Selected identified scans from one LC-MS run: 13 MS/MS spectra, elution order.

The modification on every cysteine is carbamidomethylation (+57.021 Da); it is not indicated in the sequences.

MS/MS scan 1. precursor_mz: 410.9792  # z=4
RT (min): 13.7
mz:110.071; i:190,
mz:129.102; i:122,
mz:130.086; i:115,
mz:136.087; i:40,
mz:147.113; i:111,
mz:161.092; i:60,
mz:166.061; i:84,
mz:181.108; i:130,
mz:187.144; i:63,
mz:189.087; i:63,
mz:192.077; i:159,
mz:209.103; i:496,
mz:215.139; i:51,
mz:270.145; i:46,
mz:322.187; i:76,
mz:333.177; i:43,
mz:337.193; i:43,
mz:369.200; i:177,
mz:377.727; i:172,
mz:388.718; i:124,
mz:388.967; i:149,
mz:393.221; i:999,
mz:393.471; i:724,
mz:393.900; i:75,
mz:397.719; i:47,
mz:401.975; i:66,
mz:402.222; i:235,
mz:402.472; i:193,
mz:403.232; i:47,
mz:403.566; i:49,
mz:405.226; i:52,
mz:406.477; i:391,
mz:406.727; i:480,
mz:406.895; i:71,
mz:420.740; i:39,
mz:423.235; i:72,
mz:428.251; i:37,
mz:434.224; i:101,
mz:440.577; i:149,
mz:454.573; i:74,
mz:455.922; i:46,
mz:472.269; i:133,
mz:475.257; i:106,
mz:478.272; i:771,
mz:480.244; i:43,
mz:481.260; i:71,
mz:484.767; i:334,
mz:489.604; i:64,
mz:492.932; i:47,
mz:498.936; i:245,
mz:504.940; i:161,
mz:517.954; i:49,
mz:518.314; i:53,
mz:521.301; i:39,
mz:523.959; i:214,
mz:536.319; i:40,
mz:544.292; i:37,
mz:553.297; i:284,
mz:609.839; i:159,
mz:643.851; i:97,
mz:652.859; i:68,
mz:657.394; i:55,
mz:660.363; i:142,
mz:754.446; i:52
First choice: AHLTIHQRIHTGEK, 99%
Measured neutral mass: 1639.888 Da; Order taken from the database: R8-H10
Fragment annotation:
| m/z | ion |
|---|---|
| 147.113 | y1 |
| 333.177 | y3 |
| 434.224 | y4 |
| 420.740 | y7++ |
| 484.767 | y8++ |
| 553.297 | y9++ |
| 369.200 | y9+++ |
| 609.839 | y10++ |
| 406.895 | y10+++ |
| 660.363 | y11++ |
| 440.577 | y11+++ |
| 478.272 | y12+++ |
| 523.959 | y13+++ |
| 393.221 | y13++++ |
| 209.103 | b2 |
| 322.187 | b3 |
| 423.235 | b4 |
| 536.319 | b5 |
| 337.193 | b6++ |
| 403.232 | b10+++ |
| 455.922 | b12+++ |
| 498.936 | b13+++ |
| 129.102 | y1-H2O |
| 130.086 | y1-NH3 |
| 544.292 | y9-H2O++ |
| 405.226 | b4-H2O |
| 518.314 | b5-H2O |
| 181.108 | a2 |
| 406.477 | precursor-H2O++++ |
| 406.727 | precursor-NH3++++ |
| 187.144 | int LT-CO |
| 215.139 | int LT |
| 110.071 | Imm-H |
| 393.471 | y13++++ isotope |
| 403.566 | b10+++ isotope |

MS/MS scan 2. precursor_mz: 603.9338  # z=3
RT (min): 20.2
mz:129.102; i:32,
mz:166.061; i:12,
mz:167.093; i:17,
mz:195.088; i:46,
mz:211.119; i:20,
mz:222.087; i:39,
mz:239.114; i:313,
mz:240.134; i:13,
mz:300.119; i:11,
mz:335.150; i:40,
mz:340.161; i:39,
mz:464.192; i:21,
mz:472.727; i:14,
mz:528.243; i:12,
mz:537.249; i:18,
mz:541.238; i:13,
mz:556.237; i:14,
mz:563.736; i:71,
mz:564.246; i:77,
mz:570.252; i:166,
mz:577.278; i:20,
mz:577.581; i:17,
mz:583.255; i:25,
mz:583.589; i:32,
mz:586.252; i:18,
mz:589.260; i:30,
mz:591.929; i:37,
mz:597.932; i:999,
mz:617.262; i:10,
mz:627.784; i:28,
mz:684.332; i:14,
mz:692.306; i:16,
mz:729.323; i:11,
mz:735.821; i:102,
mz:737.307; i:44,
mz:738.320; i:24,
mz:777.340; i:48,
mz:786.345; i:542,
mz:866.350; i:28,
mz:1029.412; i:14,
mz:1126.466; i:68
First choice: THTSEKPYECLECR, 99%
Measured neutral mass: 1808.780 Da; Order taken from the database: C13-R14
Fragment annotation:
| m/z | ion |
|---|---|
| 335.150 | y2 |
| 464.192 | y3 |
| 577.278 | y4 |
| 737.307 | y5 |
| 866.350 | y6 |
| 1029.412 | y7 |
| 1126.466 | y8 |
| 563.736 | y8++ |
| 627.784 | y9++ |
| 692.306 | y10++ |
| 735.821 | y11++ |
| 786.345 | y12++ |
| 570.252 | y13+++ |
| 239.114 | b2 |
| 340.161 | b3 |
| 556.237 | b5 |
| 684.332 | b6 |
| 472.727 | b8++ |
| 537.249 | b9++ |
| 617.262 | b10++ |
| 738.320 | b12++ |
| 777.340 | y12-H2O++ |
| 528.243 | b9-H2O++ |
| 729.323 | b12-H2O++ |
| 211.119 | a2 |
| 597.932 | precursor-H2O+++ |

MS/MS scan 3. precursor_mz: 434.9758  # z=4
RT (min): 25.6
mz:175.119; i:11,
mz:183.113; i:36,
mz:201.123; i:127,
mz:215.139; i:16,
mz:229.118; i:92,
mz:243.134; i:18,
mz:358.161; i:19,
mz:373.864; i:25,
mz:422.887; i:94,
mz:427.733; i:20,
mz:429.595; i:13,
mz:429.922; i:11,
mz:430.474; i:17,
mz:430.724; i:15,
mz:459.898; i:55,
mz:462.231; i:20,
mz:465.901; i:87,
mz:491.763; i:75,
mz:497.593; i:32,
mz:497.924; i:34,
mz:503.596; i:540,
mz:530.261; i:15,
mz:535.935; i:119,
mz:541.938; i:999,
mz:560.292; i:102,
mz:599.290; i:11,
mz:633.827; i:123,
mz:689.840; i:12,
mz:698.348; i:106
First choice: LDLEFHQRVHTGER, 99%
Measured neutral mass: 1735.874 Da; Order taken from the database: R8-V9, T11-E13
Fragment annotation:
| m/z | ion |
|---|---|
| 175.119 | y1 |
| 462.231 | y4 |
| 599.290 | y5 |
| 427.733 | y7++ |
| 491.763 | y8++ |
| 560.292 | y9++ |
| 373.864 | y9+++ |
| 633.827 | y10++ |
| 422.887 | y10+++ |
| 465.901 | y11+++ |
| 503.596 | y12+++ |
| 541.938 | y13+++ |
| 229.118 | b2 |
| 689.840 | y11-NH3++ |
| 201.123 | a2 |
| 430.474 | precursor-H2O++++ |
| 430.724 | precursor-NH3++++ |
| 215.139 | int LE-CO |
| 243.134 | int LE |
| 358.161 | int DLE |

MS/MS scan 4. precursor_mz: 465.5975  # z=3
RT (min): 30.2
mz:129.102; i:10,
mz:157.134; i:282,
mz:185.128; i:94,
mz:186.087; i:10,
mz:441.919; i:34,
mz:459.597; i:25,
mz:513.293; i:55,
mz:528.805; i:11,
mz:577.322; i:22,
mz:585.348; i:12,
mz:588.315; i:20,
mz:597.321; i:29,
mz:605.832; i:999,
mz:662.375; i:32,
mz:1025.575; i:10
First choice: AIGQGAFGKAYLAK, 90%
Measured neutral mass: 1393.771 Da; Order taken from the database: G5-K14
Fragment annotation:
| m/z | ion |
|---|---|
| 1025.575 | y10 |
| 513.293 | y10++ |
| 577.322 | y11++ |
| 605.832 | y12++ |
| 662.375 | y13++ |
| 441.919 | y13+++ |
| 185.128 | b2 |
| 129.102 | y1-H2O |
| 597.321 | y12-NH3++ |
| 157.134 | a2 |
| 459.597 | precursor-H2O+++ |
| 186.087 | int GQ |

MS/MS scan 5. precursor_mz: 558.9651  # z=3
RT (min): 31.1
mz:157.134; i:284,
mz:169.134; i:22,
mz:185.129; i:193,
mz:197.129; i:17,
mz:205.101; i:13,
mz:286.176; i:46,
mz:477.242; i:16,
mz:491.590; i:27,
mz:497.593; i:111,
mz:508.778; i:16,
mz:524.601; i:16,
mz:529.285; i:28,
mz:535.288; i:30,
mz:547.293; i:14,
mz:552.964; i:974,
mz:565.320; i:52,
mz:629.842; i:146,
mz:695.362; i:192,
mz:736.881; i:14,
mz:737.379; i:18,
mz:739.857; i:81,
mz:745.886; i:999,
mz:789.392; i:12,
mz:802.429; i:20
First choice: ALTMEIQQEQSRLK, 90%
Measured neutral mass: 1673.873 Da; Order taken from the database: Q7-K14
Fragment annotation:
| m/z | ion |
|---|---|
| 508.778 | y8++ |
| 565.320 | y9++ |
| 629.842 | y10++ |
| 695.362 | y11++ |
| 745.886 | y12++ |
| 497.593 | y12+++ |
| 802.429 | y13++ |
| 535.288 | y13+++ |
| 185.129 | b2 |
| 286.176 | b3 |
| 736.881 | y12-H2O++ |
| 737.379 | y12-NH3++ |
| 157.134 | a2 |
| 552.964 | precursor-H2O+++ |

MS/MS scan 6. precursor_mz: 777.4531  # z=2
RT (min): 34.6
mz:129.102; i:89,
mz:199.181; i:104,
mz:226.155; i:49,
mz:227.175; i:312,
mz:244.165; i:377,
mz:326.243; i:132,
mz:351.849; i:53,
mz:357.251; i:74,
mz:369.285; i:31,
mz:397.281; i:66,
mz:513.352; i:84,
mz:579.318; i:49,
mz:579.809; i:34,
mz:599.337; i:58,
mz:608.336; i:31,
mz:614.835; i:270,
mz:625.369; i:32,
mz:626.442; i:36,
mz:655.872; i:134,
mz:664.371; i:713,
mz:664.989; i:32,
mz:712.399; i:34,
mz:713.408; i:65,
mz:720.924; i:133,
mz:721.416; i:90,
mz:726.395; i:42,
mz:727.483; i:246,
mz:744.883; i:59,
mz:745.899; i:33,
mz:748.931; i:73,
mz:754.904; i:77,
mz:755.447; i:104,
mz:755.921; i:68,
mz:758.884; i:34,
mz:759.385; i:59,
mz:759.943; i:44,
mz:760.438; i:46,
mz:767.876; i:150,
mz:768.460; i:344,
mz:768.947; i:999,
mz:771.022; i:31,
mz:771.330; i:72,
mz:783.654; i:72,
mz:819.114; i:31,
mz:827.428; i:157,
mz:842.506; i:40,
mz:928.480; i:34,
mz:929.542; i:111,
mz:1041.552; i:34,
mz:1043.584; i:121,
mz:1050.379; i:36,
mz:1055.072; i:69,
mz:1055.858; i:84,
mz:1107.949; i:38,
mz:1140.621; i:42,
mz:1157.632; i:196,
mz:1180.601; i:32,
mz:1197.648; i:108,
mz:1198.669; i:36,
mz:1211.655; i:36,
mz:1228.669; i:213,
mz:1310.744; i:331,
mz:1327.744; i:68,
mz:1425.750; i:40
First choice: ILVANNSDTLRLPK, 99%
Measured neutral mass: 1552.892 Da; Order taken from the database: P13-K14
Fragment annotation:
| m/z | ion |
|---|---|
| 244.165 | y2 |
| 357.251 | y3 |
| 513.352 | y4 |
| 626.442 | y5 |
| 727.483 | y6 |
| 842.506 | y7 |
| 929.542 | y8 |
| 1043.584 | y9 |
| 1157.632 | y10 |
| 579.318 | y10++ |
| 1228.669 | y11 |
| 614.835 | y11++ |
| 1327.744 | y12 |
| 664.371 | y12++ |
| 720.924 | y13++ |
| 227.175 | b2 |
| 326.243 | b3 |
| 397.281 | b4 |
| 625.369 | b6 |
| 712.399 | b7 |
| 827.428 | b8 |
| 928.480 | b9 |
| 1041.552 | b10 |
| 1197.648 | b11 |
| 599.337 | b11++ |
| 1310.744 | b12 |
| 655.872 | b12++ |
| 129.102 | y1-H2O |
| 226.155 | y2-H2O |
| 1140.621 | y10-NH3 |
| 1211.655 | y11-NH3 |
| 608.336 | b6-NH3 |
| 199.181 | a2 |
| 369.285 | a4 |
| 768.460 | precursor-H2O++ |
| 768.947 | precursor-NH3++ |

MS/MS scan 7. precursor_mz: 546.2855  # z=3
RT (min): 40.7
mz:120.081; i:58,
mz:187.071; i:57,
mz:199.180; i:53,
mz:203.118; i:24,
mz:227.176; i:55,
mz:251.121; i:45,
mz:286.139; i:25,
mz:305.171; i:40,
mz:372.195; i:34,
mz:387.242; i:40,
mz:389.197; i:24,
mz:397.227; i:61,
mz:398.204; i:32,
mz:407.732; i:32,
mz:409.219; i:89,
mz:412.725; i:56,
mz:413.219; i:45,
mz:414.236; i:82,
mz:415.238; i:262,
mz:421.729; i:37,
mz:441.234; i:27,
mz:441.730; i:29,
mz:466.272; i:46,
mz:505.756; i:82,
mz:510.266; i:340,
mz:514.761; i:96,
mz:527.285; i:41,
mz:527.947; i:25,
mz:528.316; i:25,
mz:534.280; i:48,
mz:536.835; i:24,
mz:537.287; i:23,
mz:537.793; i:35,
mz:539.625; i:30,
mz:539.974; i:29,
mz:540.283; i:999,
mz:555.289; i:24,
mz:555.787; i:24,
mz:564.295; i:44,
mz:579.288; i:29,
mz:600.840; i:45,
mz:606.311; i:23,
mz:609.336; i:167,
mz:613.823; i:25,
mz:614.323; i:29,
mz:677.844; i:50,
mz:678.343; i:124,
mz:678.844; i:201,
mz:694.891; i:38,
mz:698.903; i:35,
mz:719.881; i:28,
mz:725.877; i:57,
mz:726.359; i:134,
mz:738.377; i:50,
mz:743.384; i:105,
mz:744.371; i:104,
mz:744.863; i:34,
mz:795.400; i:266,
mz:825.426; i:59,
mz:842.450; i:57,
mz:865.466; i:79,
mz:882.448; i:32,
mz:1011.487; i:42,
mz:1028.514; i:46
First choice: QPRVDFVGEVTSFR, 90%
Measured neutral mass: 1635.835 Da; Order taken from the database: Q1-F6, S12-R14
Fragment annotation:
| m/z | ion |
|---|---|
| 409.219 | y3 |
| 510.266 | y4 |
| 609.336 | y5 |
| 305.171 | y5++ |
| 738.377 | y6 |
| 795.400 | y7 |
| 398.204 | y7++ |
| 743.384 | b6 |
| 372.195 | b6++ |
| 842.450 | b7 |
| 421.729 | b7++ |
| 1028.514 | b9 |
| 514.761 | b9++ |
| 564.295 | b10++ |
| 389.197 | y7-H2O++ |
| 579.288 | b5-NH3 |
| 726.359 | b6-NH3 |
| 825.426 | b7-NH3 |
| 412.725 | b7-H2O++ |
| 413.219 | b7-NH3++ |
| 882.448 | b8-NH3 |
| 441.234 | b8-H2O++ |
| 441.730 | b8-NH3++ |
| 1011.487 | b9-NH3 |
| 505.756 | b9-H2O++ |
| 555.289 | b10-H2O++ |
| 555.787 | b10-NH3++ |
| 606.311 | b11-NH3++ |
| 540.283 | precursor-H2O+++ |
| 187.071 | int GE |
| 286.139 | int VGE |
| 120.081 | Imm-F |

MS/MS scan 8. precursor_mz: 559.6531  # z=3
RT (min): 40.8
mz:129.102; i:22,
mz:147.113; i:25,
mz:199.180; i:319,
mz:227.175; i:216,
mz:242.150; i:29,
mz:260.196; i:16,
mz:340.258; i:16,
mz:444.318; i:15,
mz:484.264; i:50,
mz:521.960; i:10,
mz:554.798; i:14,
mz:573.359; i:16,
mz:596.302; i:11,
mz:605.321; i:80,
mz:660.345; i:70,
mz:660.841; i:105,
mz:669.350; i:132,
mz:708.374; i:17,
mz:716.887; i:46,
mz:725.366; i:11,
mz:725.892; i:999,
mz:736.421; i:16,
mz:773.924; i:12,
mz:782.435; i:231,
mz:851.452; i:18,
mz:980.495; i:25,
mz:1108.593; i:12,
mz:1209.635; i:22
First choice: LLLQTKEDYEALIK, 99%
Measured neutral mass: 1675.937 Da; Order taken from the database: A11-L12
Fragment annotation:
| m/z | ion |
|---|---|
| 147.113 | y1 |
| 260.196 | y2 |
| 444.318 | y4 |
| 573.359 | y5 |
| 736.421 | y6 |
| 851.452 | y7 |
| 980.495 | y8 |
| 1108.593 | y9 |
| 554.798 | y9++ |
| 1209.635 | y10 |
| 605.321 | y10++ |
| 669.350 | y11++ |
| 725.892 | y12++ |
| 484.264 | y12+++ |
| 782.435 | y13++ |
| 521.960 | y13+++ |
| 227.175 | b2 |
| 340.258 | b3 |
| 129.102 | y1-H2O |
| 660.345 | y11-H2O++ |
| 660.841 | y11-NH3++ |
| 716.887 | y12-H2O++ |
| 773.924 | y13-NH3++ |
| 199.180 | a2 |
| 242.150 | int LQ |

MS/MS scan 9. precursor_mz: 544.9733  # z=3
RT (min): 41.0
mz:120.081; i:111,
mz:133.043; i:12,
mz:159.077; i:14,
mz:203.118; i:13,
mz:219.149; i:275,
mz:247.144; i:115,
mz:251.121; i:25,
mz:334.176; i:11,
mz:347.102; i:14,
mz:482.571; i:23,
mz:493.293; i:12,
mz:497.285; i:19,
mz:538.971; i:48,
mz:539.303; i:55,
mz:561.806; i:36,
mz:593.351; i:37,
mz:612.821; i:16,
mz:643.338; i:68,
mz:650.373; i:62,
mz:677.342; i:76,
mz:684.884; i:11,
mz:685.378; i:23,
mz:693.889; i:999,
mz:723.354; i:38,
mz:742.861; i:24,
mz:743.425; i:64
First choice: FVSNVTEADRILLR, 90%
Measured neutral mass: 1631.898 Da; Order taken from the database: V5-T6, E7-R14
Fragment annotation:
| m/z | ion |
|---|---|
| 493.293 | y8++ |
| 593.351 | y10++ |
| 650.373 | y11++ |
| 693.889 | y12++ |
| 743.425 | y13++ |
| 247.144 | b2 |
| 334.176 | b3 |
| 684.884 | y12-H2O++ |
| 685.378 | y12-NH3++ |
| 219.149 | a2 |
| 538.971 | precursor-H2O+++ |
| 539.303 | precursor-NH3+++ |
| 120.081 | Imm-F |

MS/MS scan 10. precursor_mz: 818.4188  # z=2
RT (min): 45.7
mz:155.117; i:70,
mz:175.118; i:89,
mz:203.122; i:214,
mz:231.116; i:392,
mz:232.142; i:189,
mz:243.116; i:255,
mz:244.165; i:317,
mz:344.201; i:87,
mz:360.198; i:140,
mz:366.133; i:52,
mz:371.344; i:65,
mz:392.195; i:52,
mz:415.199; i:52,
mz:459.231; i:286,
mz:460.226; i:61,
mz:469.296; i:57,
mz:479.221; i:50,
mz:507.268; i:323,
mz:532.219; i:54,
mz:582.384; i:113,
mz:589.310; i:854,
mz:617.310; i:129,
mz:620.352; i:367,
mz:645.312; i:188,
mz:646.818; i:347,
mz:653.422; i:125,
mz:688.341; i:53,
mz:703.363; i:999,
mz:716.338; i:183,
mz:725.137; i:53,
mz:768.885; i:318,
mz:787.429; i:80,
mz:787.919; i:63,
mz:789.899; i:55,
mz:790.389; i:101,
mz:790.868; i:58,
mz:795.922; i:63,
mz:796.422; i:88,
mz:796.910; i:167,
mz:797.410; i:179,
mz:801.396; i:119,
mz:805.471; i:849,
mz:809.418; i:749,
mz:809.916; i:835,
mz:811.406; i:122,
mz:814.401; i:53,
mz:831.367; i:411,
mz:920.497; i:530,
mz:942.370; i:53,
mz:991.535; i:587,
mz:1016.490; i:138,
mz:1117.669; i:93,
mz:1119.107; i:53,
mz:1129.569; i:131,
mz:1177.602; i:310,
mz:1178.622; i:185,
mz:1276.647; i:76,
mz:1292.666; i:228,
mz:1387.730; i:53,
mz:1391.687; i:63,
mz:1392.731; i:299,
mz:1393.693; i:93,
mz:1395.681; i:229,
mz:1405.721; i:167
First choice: VMLDWADGKLFQGR, 99%
Measured neutral mass: 1634.823 Da; Order taken from the database: G8-K9
Fragment annotation:
| m/z | ion |
|---|---|
| 175.118 | y1 |
| 232.142 | y2 |
| 360.198 | y3 |
| 507.268 | y4 |
| 620.352 | y5 |
| 805.471 | y7 |
| 920.497 | y8 |
| 991.535 | y9 |
| 1177.602 | y10 |
| 589.310 | y10++ |
| 646.818 | y11++ |
| 1405.721 | y12 |
| 703.363 | y12++ |
| 768.885 | y13++ |
| 231.116 | b2 |
| 344.201 | b3 |
| 459.231 | b4 |
| 645.312 | b5 |
| 716.338 | b6 |
| 831.367 | b7 |
| 1016.490 | b9 |
| 1129.569 | b10 |
| 1276.647 | b11 |
| 1387.730 | y12-H2O |
| 203.122 | a2 |
| 617.310 | a5 |
| 809.418 | precursor-H2O++ |
| 809.916 | precursor-NH3++ |
| 415.199 | int LDW |

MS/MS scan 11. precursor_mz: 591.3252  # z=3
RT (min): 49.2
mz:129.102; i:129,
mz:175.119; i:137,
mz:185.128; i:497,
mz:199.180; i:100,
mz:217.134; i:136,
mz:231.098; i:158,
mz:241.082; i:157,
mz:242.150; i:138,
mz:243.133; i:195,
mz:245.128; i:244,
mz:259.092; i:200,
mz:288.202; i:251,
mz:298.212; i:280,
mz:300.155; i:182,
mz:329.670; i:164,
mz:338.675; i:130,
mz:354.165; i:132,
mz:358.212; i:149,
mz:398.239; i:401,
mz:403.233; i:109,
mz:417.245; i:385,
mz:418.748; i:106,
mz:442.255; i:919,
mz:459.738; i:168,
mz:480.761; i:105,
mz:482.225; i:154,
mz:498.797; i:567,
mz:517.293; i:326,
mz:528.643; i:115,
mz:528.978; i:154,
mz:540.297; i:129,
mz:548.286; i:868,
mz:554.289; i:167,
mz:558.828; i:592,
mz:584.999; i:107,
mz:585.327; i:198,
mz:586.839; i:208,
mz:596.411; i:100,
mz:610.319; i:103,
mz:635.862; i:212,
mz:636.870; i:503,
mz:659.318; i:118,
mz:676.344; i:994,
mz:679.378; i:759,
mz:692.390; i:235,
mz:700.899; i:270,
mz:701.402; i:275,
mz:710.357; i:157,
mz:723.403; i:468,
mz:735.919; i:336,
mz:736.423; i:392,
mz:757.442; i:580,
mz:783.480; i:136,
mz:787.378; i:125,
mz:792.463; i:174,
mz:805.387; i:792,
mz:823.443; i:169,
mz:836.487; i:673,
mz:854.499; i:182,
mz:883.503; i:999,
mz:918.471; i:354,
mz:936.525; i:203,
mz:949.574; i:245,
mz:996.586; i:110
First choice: EELQKLLLEQMELR, 99%
Measured neutral mass: 1770.954 Da; Order taken from the database: K5-L7
Fragment annotation:
| m/z | ion |
|---|---|
| 175.119 | y1 |
| 288.202 | y2 |
| 417.245 | y3 |
| 548.286 | y4 |
| 676.344 | y5 |
| 338.675 | y5++ |
| 805.387 | y6 |
| 918.471 | y7 |
| 459.738 | y7++ |
| 636.870 | y10++ |
| 700.899 | y11++ |
| 757.442 | y12++ |
| 259.092 | b2 |
| 854.499 | b7 |
| 659.318 | y5-NH3 |
| 329.670 | y5-H2O++ |
| 787.378 | y6-H2O |
| 692.390 | y11-NH3++ |
| 241.082 | b2-H2O |
| 354.165 | b3-H2O |
| 482.225 | b4-H2O |
| 610.319 | b5-H2O |
| 723.403 | b6-H2O |
| 836.487 | b7-H2O |
| 418.748 | b7-H2O++ |
| 949.574 | b8-H2O |
| 540.297 | b9-NH3++ |
| 231.098 | a2 |
| 585.327 | precursor-H2O+++ |
| 242.150 | int LQ |
| 243.133 | int EL |
| 701.402 | y11++ isotope |

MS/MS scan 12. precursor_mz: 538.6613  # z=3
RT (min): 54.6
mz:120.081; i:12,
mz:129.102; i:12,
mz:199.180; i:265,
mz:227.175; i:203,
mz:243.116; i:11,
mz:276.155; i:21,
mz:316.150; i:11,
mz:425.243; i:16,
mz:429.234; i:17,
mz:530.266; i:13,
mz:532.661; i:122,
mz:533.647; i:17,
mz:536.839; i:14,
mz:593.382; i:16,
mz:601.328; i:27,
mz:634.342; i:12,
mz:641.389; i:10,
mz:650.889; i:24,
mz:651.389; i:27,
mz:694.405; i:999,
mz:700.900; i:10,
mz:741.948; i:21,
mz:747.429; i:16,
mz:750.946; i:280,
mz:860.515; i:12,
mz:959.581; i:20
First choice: ILSDLIVLITKEEK, 99%
Measured neutral mass: 1612.962 Da; Order taken from the database: T10-E12, E13-K14
Fragment annotation:
| m/z | ion |
|---|---|
| 276.155 | y2 |
| 634.342 | y5 |
| 747.429 | y6 |
| 860.515 | y7 |
| 959.581 | y8 |
| 536.839 | y9++ |
| 593.382 | y10++ |
| 650.889 | y11++ |
| 694.405 | y12++ |
| 750.946 | y13++ |
| 227.175 | b2 |
| 429.234 | b4 |
| 129.102 | y1-H2O |
| 741.948 | y13-H2O++ |
| 199.180 | a2 |
| 532.661 | precursor-H2O+++ |
| 316.150 | int LSD |
| 651.389 | y11++ isotope |

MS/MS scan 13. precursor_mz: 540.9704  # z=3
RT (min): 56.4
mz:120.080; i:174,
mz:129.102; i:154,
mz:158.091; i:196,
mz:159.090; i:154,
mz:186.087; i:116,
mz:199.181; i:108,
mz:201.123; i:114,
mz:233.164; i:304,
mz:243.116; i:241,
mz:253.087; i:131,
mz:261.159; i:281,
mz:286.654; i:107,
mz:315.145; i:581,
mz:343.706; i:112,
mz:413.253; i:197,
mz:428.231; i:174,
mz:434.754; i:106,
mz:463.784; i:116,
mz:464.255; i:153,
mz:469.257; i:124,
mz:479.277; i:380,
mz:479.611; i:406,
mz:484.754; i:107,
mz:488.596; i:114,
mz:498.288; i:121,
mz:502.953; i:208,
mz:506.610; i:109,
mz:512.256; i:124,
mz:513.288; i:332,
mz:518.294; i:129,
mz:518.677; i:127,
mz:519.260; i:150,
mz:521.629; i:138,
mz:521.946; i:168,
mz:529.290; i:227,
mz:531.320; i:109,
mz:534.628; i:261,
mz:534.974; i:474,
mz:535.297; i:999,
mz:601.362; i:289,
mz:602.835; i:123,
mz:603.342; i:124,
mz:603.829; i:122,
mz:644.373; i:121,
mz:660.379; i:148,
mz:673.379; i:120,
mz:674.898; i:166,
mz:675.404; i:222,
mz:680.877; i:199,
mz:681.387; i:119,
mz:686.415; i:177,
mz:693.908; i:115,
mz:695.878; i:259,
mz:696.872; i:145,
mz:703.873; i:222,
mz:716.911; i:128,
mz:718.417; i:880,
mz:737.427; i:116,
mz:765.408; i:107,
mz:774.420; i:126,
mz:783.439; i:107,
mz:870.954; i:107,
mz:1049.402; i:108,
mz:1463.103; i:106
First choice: NASFFKQLSLGRPR, 90%
Measured neutral mass: 1619.889 Da; Order taken from the database: F5-K6, Q7-S9, L10-R14
Fragment annotation:
| m/z | ion |
|---|---|
| 463.784 | y8++ |
| 601.362 | y10++ |
| 674.898 | y11++ |
| 718.417 | y12++ |
| 479.277 | y12+++ |
| 502.953 | y13+++ |
| 186.087 | b2 |
| 512.256 | b9++ |
| 158.091 | a2 |
| 534.974 | precursor-H2O+++ |
| 535.297 | precursor-NH3+++ |
| 120.080 | Imm-F |
| 479.611 | y12+++ isotope |
| 675.404 | y11++ isotope |

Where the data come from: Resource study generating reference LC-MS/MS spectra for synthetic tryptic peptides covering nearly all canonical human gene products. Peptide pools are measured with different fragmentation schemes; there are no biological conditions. Recorded for this sample: run type: standard. Fragmentation mode: HCD. Material: synthetic peptides.